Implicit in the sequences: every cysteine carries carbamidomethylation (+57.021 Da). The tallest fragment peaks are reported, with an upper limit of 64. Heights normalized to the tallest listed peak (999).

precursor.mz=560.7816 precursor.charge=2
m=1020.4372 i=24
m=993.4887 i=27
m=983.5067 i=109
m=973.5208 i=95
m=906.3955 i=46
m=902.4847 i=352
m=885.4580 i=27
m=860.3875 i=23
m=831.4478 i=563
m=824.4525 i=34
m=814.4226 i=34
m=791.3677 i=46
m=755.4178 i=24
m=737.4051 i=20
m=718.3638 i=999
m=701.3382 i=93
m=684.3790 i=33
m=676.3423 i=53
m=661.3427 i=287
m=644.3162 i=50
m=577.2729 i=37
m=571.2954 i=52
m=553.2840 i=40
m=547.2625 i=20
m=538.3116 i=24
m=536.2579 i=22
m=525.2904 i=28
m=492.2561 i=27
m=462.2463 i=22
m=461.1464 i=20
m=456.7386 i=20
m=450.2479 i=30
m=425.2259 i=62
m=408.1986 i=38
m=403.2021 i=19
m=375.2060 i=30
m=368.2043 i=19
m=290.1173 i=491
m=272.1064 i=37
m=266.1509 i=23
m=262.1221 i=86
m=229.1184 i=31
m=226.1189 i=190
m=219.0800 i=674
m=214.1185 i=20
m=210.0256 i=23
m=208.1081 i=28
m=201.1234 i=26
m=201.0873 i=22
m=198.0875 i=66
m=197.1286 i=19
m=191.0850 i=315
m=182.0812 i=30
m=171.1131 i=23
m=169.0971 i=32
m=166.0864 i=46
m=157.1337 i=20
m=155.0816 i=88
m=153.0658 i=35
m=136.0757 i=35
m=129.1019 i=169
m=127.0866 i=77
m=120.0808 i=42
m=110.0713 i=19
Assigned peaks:
166.0864,y1 +F
450.2479,y3 +RQ
661.3427,y5 +PN
718.3638,y6 +G
831.4478,y7 +I
902.4847,y8 +A
973.5208,y9 +A
219.0800,b2 +M(+15.99)A
290.1173,b3 +A
403.2021,b4 +I
547.2625,y4-NH3
644.3162,y5-NH3
701.3382,y6-NH3
814.4226,y7-NH3
885.4580,y8-NH3
155.0816,b2-CH4SO
226.1189,b3-CH4SO
272.1064,b3-H2O
191.0850,a2
262.1221,a3
375.2060,a4
171.1131,internal-IG
368.2043,internal-PNR
425.2259,internal-GPNR
120.0808,imm F
Peptide call: M(+15.99)AAIGPNRQF
Confidence: 99%
Calculated monoisotopic mass: 1119.5495 Da | Error: -0.8 ppm | Matched intensity: 76% | Species: Caenorhabditis elegans | Residues the ladder does not order: P6-N7, R8-Q9

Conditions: Organism(s): Caenorhabditis elegans. Conditions of this sample: strain: syp-4::ha(ie29); gfp::cosa-1(meIs8); genotype: HA-tagged SYP-4, GFP-tagged COSA-1; material: meiotic nuclei from germline; time: young adult (48 hours after L1); medium: peptone-enriched nematode growth medium with E. coli OP50; treatment: bait: anti-HA antibody (SYP-4::HA); extract: anti-HA immunoprecipitation, in-gel digestion. Protease: chymotrypsin.